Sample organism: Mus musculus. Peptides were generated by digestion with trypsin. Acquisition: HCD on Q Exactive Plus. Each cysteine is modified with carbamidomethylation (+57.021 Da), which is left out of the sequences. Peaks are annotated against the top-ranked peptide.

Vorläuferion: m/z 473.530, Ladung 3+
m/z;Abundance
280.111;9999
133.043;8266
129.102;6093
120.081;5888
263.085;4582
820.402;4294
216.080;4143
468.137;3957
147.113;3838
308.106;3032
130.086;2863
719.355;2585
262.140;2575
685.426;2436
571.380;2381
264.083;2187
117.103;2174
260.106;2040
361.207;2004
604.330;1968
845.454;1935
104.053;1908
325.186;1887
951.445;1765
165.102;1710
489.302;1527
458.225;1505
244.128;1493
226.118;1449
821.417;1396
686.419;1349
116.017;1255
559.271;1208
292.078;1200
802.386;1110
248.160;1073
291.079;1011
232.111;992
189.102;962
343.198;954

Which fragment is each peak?
y1 147.11, y2 262.14, y3 361.21, y4 489.30, y5 604.33, y6 719.36, y7 820.40, y8 951.45, b2 308.11, b3 468.14, y1-H2O 129.10, y1-NH3 130.09, y2-H2O 244.13, y3-H2O 343.20, y7-H2O 802.39, a1 133.04, a2 280.11, internal CM-CO 264.08, internal CM 292.08, internal DDKV 458.23, imm(M) 104.05, imm(F) 120.08

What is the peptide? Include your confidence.
CFCMTDDKVDK, probability 99%

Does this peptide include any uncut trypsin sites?
The missed-cleavage count is 1, with no cut after K8.

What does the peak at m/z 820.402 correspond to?
The signal at m/z 820.402 corresponds to y7, namely the last 7 residues (TDDKVDK), charge 1+.

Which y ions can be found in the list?
y1, y2, y3, y4, y5, y6, y7 and y8.